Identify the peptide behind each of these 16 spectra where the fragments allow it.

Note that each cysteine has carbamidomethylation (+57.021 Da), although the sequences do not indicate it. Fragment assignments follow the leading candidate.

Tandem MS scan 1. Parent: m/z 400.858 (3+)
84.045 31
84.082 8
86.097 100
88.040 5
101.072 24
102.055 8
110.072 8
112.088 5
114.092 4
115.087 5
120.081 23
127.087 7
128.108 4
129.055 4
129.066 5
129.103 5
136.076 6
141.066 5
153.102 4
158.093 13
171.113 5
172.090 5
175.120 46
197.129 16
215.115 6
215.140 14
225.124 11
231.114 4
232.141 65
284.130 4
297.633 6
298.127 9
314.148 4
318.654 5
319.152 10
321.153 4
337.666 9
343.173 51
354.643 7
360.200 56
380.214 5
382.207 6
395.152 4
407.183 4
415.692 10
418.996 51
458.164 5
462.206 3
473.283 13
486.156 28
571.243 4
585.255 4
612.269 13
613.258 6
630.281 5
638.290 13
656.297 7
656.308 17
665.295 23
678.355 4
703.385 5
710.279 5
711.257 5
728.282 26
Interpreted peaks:
175.120 y1
232.141 y2
360.200 y3
473.283 y4
612.269 y5
415.692 y7++
728.282 b6
158.093 y1-NH3
215.115 y2-NH3
343.173 y3-NH3
172.090 y3-NH3++
297.633 y5-H2O++
298.127 y5-NH3++
665.295 y6-H2O
407.183 y7-NH3++
225.124 b2-H2O
710.279 b6-H2O
711.257 b6-NH3
102.055 a1
215.140 a2
486.156 internal-QFAD(al)
84.045 imm(E-H2O)
86.097 imm(L/I)
101.072 imm(Q)
112.088 imm(R-NH3)
120.081 imm(F)
Proposed peptide: ELQFADLQGR with an aluminium ion in place of three protons (+23.958 Da); the site is not settled - fairly high, 90%

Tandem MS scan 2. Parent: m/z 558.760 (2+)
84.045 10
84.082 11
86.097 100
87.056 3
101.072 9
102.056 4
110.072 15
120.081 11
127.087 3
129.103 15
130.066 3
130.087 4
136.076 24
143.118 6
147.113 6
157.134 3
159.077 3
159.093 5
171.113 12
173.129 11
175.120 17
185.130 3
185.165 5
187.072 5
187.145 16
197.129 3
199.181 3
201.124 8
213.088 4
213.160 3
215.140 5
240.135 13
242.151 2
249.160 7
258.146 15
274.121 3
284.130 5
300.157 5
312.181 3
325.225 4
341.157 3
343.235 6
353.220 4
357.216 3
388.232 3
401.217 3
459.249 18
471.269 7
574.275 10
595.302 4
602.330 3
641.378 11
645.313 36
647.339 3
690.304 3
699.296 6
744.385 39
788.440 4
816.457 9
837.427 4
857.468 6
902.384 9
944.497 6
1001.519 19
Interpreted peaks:
341.157 y3
690.304 y6
902.384 y8
215.140 b2
187.072 y2-NH3
197.129 b2-H2O
187.145 a2
699.296 internal-PDAFMH
86.097 imm(L/I)
87.056 imm(N)
110.072 imm(H)
120.081 imm(F)
Proposed peptide: TLPDAFMHAN - very low, 35%

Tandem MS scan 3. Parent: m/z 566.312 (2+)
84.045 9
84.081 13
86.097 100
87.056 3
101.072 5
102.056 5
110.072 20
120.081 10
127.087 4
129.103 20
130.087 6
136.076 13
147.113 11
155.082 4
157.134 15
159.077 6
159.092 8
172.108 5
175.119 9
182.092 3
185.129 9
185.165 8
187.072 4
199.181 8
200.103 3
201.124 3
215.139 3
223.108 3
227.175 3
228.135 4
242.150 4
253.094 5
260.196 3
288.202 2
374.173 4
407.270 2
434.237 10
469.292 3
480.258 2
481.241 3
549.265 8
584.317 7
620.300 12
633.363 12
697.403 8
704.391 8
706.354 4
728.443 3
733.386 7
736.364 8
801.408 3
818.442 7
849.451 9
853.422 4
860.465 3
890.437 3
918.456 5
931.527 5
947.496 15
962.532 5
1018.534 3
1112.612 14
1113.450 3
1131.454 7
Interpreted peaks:
147.113 y1
260.196 y2
407.270 y3
633.363 y5
704.391 y6
818.442 y7
931.527 y8
200.103 b2
129.103 y1-H2O
130.087 y1-NH3
801.408 y7-NH3
182.092 b2-H2O
480.258 b5-H2O
481.241 b5-NH3
706.354 b7-H2O
853.422 b8-H2O
101.072 a1
172.108 a2
374.173 internal-PEF
84.045 imm(E-H2O)
84.081 imm(K-NH3)
86.097 imm(L/I)
87.056 imm(N)
102.056 imm(E)
120.081 imm(F)
Proposed peptide: QALNAPEFLK picked at isotope +1 - fairly high, 90%
Mods: none; Monoisotopic mass: 1129.6132 Da; Stretches of unproven order: Q1-A2, P6-E7

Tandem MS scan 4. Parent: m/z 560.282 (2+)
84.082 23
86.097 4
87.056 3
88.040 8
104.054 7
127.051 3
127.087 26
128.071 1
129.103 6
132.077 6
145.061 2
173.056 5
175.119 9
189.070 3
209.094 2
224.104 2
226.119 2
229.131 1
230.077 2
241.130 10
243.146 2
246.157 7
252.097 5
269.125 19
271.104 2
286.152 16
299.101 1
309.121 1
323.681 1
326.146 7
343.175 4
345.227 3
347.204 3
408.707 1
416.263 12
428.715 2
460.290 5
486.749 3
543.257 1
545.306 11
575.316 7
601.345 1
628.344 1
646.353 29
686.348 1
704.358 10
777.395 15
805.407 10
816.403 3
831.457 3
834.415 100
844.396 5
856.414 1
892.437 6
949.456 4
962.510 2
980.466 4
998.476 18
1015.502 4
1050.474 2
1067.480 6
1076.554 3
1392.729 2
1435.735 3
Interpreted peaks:
175.119 y1
246.157 y2
345.227 y3
416.263 y4
545.306 y5
646.353 y6
323.681 y6++
777.395 y7
834.415 y8
286.152 b2
343.175 b3
229.131 y2-NH3
628.344 y6-H2O
816.403 y8-H2O
408.707 y8-H2O++
269.125 b2-NH3
326.146 b3-NH3
87.056 a1
189.070 internal-GM
104.054 imm(M)
Proposed peptide: NK(carb)GMTEAVAR - fairly high, 85%
Mods: carbamylation on K2; Monoisotopic mass: 1118.5502 Da; Stretches of unproven order: N1-K2

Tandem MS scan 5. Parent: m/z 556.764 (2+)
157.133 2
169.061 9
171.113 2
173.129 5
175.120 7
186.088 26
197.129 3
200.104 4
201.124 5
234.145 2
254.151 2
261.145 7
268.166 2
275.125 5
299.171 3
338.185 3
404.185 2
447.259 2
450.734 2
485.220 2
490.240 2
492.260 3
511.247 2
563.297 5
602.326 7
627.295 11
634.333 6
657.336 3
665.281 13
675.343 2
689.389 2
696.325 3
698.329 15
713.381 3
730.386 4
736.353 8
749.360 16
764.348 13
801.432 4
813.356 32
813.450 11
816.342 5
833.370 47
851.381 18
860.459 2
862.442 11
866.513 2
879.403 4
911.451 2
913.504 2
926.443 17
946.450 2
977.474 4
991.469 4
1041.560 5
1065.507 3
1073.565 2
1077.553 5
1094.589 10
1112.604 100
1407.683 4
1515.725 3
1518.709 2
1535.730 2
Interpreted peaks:
175.120 y1
338.185 y2
485.220 y3
627.295 y5
698.329 y6
813.356 y7
926.443 y8
186.088 b2
299.171 b3
492.260 y4-CH4SO
563.297 y5-CH4SO
634.333 y6-CH4SO
749.360 y7-CH4SO
862.442 y8-CH4SO
169.061 b2-NH3
Proposed peptide: GQIDAAAM(ox)YR picked at isotope +1 - fairly high, 95%
Mods: oxidation on M8; Monoisotopic mass: 1110.5128 Da; Stretches of unproven order: G1-Q2

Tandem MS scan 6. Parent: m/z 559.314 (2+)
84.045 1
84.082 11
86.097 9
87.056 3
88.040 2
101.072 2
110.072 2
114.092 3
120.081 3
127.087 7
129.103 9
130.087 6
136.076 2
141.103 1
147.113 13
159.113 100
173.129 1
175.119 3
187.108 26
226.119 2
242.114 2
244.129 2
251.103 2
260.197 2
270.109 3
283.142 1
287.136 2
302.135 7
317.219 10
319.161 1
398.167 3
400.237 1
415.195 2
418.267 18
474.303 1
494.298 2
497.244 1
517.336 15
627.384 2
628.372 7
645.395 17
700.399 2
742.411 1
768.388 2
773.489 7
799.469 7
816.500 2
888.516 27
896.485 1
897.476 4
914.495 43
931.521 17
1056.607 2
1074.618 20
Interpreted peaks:
147.113 y1
260.197 y2
317.219 y3
418.267 y4
517.336 y5
645.395 y6
816.500 y7
931.521 y8
187.108 b2
302.135 b3
129.103 y1-H2O
130.087 y1-NH3
627.384 y6-H2O
628.372 y6-NH3
799.469 y7-NH3
400.237 y7-NH3++
914.495 y8-NH3
159.113 a2
287.136 internal-DK(carb)
415.195 internal-DK(carb)Q
84.045 imm(Q-NH3)
84.082 imm(K-NH3)
86.097 imm(L/I)
88.040 imm(D)
101.072 imm(Q)
Proposed peptide: SVDK(carb)QVTGLK - fairly high, 90%
Mods: carbamylation on K4; Monoisotopic mass: 1116.6139 Da; Stretches of unproven order: S1-V2

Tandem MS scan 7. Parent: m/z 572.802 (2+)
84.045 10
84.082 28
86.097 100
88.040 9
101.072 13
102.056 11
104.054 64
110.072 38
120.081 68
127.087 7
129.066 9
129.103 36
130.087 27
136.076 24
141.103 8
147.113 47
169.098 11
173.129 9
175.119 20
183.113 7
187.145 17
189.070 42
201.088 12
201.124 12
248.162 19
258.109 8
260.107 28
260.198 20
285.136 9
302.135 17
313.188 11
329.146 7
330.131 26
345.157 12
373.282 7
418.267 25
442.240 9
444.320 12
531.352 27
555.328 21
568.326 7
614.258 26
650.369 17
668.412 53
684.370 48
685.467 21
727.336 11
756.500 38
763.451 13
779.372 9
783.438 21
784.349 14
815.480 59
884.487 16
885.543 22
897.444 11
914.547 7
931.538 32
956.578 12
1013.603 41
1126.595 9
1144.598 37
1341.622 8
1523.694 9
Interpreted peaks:
147.113 y1
248.162 y2
418.267 y4
531.352 y5
668.412 y6
815.480 y7
914.547 y8
330.131 b3
614.258 b5
727.336 b6
897.444 b8
129.103 y1-H2O
130.087 y1-NH3
88.040 a1
302.135 a3
1144.598 precursor
285.136 internal-FH
84.082 imm(K-NH3)
86.097 imm(L/I)
110.072 imm(H)
120.081 imm(F)
Proposed peptide: S(fo)DVFHLGLTK - low, 55%; (fo)-SDVFHLGLTK - very low, 30%
Positional isomers that this scan does not fully resolve.

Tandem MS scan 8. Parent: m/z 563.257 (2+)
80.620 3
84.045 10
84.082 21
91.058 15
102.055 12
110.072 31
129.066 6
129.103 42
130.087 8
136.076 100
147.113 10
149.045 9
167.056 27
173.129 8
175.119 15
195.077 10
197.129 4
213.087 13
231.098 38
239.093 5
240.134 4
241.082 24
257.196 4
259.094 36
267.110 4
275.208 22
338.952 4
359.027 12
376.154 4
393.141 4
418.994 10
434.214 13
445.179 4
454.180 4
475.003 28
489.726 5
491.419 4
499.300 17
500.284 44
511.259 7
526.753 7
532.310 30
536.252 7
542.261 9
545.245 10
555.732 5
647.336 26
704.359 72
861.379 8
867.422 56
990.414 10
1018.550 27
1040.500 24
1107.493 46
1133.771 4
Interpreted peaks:
147.113 y1
275.208 y2
532.310 y5
647.336 y6
704.359 y7
867.422 y8
434.214 y8++
259.094 b2
129.103 y1-H2O
130.087 y1-NH3
257.196 y2-H2O
489.726 y9-H2O++
241.082 b2-H2O
102.055 a1
231.098 a2
129.066 internal-GA
393.141 internal-YGN(deam)G
84.045 imm(E-H2O)
84.082 imm(K-NH3)
136.076 imm(Y)
Proposed peptide: EEYGN(deam)GAEKK - high, 99%
Mods: deamidation on N5; Monoisotopic mass: 1124.4986 Da; Stretches of unproven order: G6-E8

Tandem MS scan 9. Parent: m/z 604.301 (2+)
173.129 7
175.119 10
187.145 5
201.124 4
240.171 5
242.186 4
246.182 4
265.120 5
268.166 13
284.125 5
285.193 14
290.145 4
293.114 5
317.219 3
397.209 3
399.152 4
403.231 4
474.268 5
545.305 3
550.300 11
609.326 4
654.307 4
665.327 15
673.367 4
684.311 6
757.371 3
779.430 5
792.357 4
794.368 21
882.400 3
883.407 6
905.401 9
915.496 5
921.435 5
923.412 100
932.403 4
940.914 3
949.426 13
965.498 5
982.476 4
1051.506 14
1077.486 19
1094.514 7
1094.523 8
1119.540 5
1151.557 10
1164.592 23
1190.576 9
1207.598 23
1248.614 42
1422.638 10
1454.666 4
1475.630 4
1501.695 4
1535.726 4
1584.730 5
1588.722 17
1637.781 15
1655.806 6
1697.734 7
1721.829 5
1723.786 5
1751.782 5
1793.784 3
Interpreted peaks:
175.119 y1
290.145 y2
403.231 y3
550.300 y4
665.327 y5
794.368 y6
923.412 y7
1094.514 y8
285.193 b2
905.401 y7-H2O
1077.486 y8-NH3
268.166 b2-NH3
397.209 b3-NH3
1207.598 precursor
Proposed peptide: IK(carb)EEDFIDR - fairly high, 90%
Mods: carbamylation on K2; Monoisotopic mass: 1206.5881 Da; Stretches of unproven order: none

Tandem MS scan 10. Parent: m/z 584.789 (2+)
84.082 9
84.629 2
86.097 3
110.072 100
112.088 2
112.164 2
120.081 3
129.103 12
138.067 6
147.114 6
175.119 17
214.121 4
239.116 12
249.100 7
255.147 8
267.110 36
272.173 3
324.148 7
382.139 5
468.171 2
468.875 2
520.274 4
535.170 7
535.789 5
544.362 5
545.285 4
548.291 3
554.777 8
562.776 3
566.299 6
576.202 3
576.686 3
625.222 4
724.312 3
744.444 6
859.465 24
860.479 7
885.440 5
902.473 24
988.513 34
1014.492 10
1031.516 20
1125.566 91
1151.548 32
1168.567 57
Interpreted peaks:
175.119 y1
544.362 y4
902.473 y7
1031.516 y8
267.110 b2
382.139 b3
625.222 b5
885.440 y7-NH3
1014.492 y8-NH3
249.100 b2-H2O
239.116 a2
110.072 imm(H)
112.088 imm(R-NH3)
Proposed peptide: HEDNEVK(carb)VR - fairly high, 90%
Mods: carbamylation on K7; Monoisotopic mass: 1167.5632 Da; Stretches of unproven order: N4-E5, V6-V8

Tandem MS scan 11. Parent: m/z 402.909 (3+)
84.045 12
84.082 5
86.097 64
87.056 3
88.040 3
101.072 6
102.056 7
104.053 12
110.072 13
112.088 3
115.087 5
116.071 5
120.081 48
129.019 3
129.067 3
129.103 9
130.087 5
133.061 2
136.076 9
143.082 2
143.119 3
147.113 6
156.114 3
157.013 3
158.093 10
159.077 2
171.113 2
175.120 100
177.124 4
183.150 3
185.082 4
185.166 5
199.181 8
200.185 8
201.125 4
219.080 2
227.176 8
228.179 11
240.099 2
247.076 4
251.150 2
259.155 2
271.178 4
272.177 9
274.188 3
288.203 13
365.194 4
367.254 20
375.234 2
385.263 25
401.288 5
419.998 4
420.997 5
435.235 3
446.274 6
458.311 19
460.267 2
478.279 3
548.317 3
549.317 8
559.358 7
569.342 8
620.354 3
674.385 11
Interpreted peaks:
175.120 y1
288.203 y2
401.288 y3
458.311 y4
365.194 b3
478.279 b4
549.317 b5
620.354 b6
158.093 y1-NH3
271.178 y2-NH3
569.342 y5-NH3
460.267 b4-H2O
87.056 a1
115.087 internal-AA-CO
143.082 internal-AA
143.119 internal-GL-CO
171.113 internal-GL
199.181 internal-LL-CO
227.176 internal-LL
251.150 internal-LH
84.045 imm(Q-NH3)
86.097 imm(L/I)
101.072 imm(Q)
110.072 imm(H)
112.088 imm(R-NH3)
Proposed peptide: NLHLAAQGLLR picked at isotope +1 - high, 99%
Mods: none; Monoisotopic mass: 1204.7040 Da; Stretches of unproven order: N1-H3

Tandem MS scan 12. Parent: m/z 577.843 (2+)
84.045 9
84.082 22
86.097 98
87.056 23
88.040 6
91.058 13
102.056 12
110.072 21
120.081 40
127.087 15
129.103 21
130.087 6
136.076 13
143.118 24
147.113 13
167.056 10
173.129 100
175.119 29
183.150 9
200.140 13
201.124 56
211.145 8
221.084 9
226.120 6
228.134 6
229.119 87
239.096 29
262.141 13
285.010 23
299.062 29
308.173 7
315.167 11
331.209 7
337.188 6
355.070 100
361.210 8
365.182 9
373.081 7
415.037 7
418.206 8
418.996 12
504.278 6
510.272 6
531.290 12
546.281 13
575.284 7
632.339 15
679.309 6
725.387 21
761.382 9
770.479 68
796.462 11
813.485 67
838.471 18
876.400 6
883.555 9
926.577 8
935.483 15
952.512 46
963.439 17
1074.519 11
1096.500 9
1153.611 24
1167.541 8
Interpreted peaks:
147.113 y1
262.141 y2
504.278 y4
813.485 y7
926.577 y8
229.119 b2
129.103 y1-H2O
130.087 y1-NH3
315.167 y3-H2O
796.462 y7-NH3
201.124 a2
84.045 imm(E-H2O)
84.082 imm(K-NH3)
86.097 imm(L/I)
88.040 imm(D)
102.056 imm(E)
Proposed peptide: VELPLVK(carb)ADK - fairly high, 90%
Mods: carbamylation on K7; Monoisotopic mass: 1153.6707 Da; Stretches of unproven order: V1-E2, P4-V6, K7-A8

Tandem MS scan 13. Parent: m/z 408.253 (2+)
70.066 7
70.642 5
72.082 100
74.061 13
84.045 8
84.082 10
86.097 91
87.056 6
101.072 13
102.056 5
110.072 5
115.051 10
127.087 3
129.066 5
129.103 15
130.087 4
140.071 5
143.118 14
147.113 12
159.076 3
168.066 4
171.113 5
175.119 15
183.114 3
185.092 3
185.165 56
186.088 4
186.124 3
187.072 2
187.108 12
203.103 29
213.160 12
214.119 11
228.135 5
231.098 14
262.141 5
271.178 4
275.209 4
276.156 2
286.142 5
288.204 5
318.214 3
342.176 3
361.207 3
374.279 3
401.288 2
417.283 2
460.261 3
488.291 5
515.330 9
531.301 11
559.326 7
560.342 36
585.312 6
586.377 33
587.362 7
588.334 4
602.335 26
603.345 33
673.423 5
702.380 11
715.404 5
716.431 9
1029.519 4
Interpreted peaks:
147.113 y1
318.214 y2
417.283 y3
603.345 y5
716.431 y6
213.160 b2
129.103 y1-H2O
130.087 y1-NH3
185.165 a2
143.118 internal-LG-CO
159.076 internal-GE-CO
171.113 internal-LG
187.072 internal-GE
271.178 internal-VK(carb)
286.142 internal-GEV
72.082 imm(V)
84.045 imm(E-H2O)
84.082 imm(K-NH3)
86.097 imm(L/I)
102.056 imm(E)
Proposed peptide: VLGEVK(carb)K - medium, 70%

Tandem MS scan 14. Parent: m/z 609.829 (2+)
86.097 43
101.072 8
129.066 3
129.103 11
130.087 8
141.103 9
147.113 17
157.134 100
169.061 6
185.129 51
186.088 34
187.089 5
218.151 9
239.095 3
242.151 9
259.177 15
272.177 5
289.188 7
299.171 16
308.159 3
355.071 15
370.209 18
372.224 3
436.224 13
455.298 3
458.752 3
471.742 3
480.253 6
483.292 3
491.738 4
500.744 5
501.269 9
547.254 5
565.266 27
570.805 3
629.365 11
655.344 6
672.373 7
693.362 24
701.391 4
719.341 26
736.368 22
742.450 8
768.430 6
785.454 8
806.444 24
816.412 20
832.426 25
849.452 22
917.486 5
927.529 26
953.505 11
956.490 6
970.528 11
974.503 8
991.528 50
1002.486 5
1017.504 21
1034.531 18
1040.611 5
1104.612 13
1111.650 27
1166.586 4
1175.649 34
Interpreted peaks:
147.113 y1
218.151 y2
289.188 y3
436.224 y4
565.266 y5
736.368 y6
849.452 y7
1034.531 y9
185.129 b2
242.151 b3
370.209 b4
483.292 b5
129.103 y1-H2O
130.087 y1-NH3
372.224 y4-CH4SO
501.269 y5-CH4SO
547.254 y5-H2O
672.373 y6-CH4SO
719.341 y6-NH3
785.454 y7-CH4SO
832.426 y7-NH3
480.253 y8-H2O++
970.528 y9-CH4SO
1017.504 y9-NH3
157.134 a2
455.298 a5
186.088 internal-GQ
299.171 internal-LGQ
86.097 imm(L/I)
101.072 imm(Q)
Proposed peptide: ALGQIK(carb)EM(ox)AAK - fairly high, 90%
Mods: carbamylation on K6 and oxidation on M8; Monoisotopic mass: 1217.6438 Da; Stretches of unproven order: A1-L2

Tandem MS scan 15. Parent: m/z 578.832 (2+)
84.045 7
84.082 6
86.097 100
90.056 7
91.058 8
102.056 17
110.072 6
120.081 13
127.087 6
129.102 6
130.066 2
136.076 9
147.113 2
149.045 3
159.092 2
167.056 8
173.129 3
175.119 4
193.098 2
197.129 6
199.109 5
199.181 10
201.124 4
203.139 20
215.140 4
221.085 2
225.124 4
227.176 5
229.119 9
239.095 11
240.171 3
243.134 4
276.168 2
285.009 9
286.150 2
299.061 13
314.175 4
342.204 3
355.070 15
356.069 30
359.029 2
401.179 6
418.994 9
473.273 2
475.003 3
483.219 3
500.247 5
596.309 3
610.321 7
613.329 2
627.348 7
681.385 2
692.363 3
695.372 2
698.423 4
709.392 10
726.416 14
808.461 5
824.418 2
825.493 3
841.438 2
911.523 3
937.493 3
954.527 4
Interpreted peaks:
90.056 y1
203.139 y2
227.176 b2
342.204 b3
627.348 b5
314.175 b5++
726.416 b6
954.527 b8
610.321 b5-NH3
709.392 b6-NH3
808.461 b7-NH3
937.493 b8-NH3
199.181 a2
698.423 a6
201.124 internal-ID-CO
215.140 internal-EL-CO
225.124 internal-EL-H2O
229.119 internal-ID
243.134 internal-EL
286.150 internal-NK(carb)
401.179 internal-DNK(carb)
500.247 internal-DNK(carb)V
84.045 imm(E-H2O)
86.097 imm(L/I)
102.056 imm(E)
Proposed peptide: LIDNK(carb)VVELA - fairly high, 90%
Mods: carbamylation on K5; Monoisotopic mass: 1155.6499 Da; Stretches of unproven order: N4-K5, V7-E8

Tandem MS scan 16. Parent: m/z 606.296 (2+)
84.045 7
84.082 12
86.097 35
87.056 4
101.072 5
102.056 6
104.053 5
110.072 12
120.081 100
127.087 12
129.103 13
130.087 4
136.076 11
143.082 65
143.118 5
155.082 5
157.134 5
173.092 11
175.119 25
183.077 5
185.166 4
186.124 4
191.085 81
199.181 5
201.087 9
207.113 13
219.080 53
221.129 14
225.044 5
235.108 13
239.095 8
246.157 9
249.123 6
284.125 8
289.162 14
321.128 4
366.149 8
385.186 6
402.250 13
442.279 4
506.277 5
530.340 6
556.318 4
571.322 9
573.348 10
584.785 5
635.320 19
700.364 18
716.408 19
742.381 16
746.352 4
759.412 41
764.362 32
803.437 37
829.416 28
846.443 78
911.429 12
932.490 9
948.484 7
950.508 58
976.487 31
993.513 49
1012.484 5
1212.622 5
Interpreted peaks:
175.119 y1
289.162 y2
402.250 y3
573.348 y4
759.412 y6
846.443 y7
993.513 y8
219.080 b2
366.149 b3
556.318 y4-NH3
742.381 y6-NH3
829.416 y7-NH3
976.487 y8-NH3
191.085 a2
207.113 internal-FS-CO
235.108 internal-FS
84.045 imm(E-H2O)
86.097 imm(L/I)
87.056 imm(N)
102.056 imm(E)
104.053 imm(M)
120.081 imm(F)
Proposed peptide: SMFSGEK(carb)INR - fairly high, 90%
Mods: carbamylation on K7; Monoisotopic mass: 1210.5765 Da; Stretches of unproven order: S1-M2, G5-E6

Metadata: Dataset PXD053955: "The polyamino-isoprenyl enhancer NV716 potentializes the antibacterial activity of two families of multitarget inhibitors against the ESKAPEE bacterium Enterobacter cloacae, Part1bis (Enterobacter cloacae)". Biological source: Enterobacter cloacae. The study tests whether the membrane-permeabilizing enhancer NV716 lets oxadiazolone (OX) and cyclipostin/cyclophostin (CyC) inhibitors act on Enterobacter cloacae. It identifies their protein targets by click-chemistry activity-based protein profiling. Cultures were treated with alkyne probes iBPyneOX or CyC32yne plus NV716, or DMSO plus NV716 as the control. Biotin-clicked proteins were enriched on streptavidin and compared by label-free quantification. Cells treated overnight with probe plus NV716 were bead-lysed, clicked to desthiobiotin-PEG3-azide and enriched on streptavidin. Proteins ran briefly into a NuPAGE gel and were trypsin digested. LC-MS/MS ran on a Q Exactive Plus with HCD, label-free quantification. Peptides were generated by digestion with trypsin. Analysis was carried out on Q Exactive Plus. Charge deconvolution was applied to those fragments whose charge was readable.